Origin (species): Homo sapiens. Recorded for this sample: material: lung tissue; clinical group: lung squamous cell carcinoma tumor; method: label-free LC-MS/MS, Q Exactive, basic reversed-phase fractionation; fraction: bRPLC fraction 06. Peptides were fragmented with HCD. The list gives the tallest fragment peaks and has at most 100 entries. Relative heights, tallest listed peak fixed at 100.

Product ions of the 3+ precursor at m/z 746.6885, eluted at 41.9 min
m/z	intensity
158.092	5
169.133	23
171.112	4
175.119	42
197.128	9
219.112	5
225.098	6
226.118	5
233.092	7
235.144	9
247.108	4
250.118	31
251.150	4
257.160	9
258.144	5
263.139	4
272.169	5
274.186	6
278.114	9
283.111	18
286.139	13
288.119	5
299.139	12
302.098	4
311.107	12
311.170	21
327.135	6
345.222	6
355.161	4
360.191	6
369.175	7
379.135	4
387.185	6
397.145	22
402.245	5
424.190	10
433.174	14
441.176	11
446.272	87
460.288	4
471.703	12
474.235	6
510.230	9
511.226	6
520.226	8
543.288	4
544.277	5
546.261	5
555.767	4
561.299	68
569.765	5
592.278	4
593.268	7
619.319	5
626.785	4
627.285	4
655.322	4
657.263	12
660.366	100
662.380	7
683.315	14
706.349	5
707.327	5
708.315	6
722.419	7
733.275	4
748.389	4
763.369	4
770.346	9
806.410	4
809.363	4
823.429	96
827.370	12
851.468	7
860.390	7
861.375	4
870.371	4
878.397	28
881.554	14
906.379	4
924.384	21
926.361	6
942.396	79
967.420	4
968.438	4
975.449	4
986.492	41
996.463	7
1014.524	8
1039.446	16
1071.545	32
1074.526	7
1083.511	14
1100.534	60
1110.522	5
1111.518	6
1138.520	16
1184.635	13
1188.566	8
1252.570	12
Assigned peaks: 175.119 (y1+ +R) | 274.186 (y2+ +V) | 345.222 (y3+ +A) | 446.272 (y4+ +T) | 561.299 (y5+ +D) | 660.366 (y6+ +V) | 823.429 (y7+ +Y) | 986.492 (y8+ +Y) | 1100.534 (y9+ +N) | 706.349 (y12++ +DPV) | 286.139 (b3+ +DGL) | 433.174 (b4+ +M[Oxidation]) | 546.261 (b5+ +I) | 683.315 (b6+ +H) | 770.346 (b7+ +S) | 827.370 (b8+ +G) | 942.396 (b9+ +D) | 471.703 (b9++) | 1039.446 (b10+ +P) | 520.226 (b10++) | 1138.520 (b11+ +V) | 569.765 (b11++) | 1252.570 (b12+ +N) | 626.785 (b12++) | 708.315 (b13++ +Y) | 158.092 (y1-NH3+) | 257.160 (y2-NH3+) | 543.288 (y5-H2O+) | 544.277 (y5-NH3+) | 806.410 (y7-NH3+) | 1083.511 (y9-NH3+) | 968.438 (y17-NH3++) | 369.175 (b4-CH4SO+) | 619.319 (b6-CH4SO+) | 763.369 (b8-CH4SO+) | 809.363 (b8-H2O+) | 878.397 (b9-CH4SO+) | 924.384 (b9-H2O+) | 975.449 (b10-CH4SO+) | 511.226 (b10-H2O++) | 1074.526 (b11-CH4SO+) | 1188.566 (b12-CH4SO+) | 258.144 (a3+) | 655.322 (a6+) | 1110.522 (a11+) | 169.133 (int. PV-CO) | 171.112 (int. GL) | 197.128 (int. PV) | 225.098 (int. HS) | 235.144 (int. YV-CO) | 250.118 (int. NY-CO) | 251.150 (int. IH) | 263.139 (int. YV) | 278.114 (int. NY) | 288.119 (int. DTA) | 299.139 (int. YY-CO) | 311.170 (int. PVN) | 327.135 (int. YY) | 387.185 (int. VDTA) | 397.145 (int. HSGD) | 441.176 (int. NYY) | 474.235 (int. PVNY) | 627.285 (b12++ isotope) | 1111.518 (a11+ isotope)
Proposed sequence: DGLM[Oxidation]IHSGDPVNYYVDTAVR
Match confidence: high
Modified residues: oxidation on M4
Precursor mass error: +0.6 ppm
Matched intensity: 80%
Protein match: Small ribosomal subunit protein uS3 (RPS3, P23396)
Species: Homo sapiens
Neutral mass: 2237.044 Da
Stretches of unproven order: D1-L3